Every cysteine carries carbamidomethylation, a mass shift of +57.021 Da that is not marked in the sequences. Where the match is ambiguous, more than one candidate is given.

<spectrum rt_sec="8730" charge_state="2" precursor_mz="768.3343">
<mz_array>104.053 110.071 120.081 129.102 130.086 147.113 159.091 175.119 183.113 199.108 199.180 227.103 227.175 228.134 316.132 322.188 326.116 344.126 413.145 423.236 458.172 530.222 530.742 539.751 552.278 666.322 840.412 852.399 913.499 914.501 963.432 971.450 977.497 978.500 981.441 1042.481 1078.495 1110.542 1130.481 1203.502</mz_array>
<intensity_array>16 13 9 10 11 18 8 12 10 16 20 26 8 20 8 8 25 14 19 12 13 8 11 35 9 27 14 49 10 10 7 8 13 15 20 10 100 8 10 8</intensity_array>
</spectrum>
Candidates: no confident match
Observed mass: 1534.654 Da

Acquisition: This sample is of Homo sapiens origin. Experimental condition: material: brain tissue; clinical group: idiopathic Parkinson's disease. Digestion was done with trypsin. Fragmentation was carried out by HCD, with Q Exactive HF as the instrument.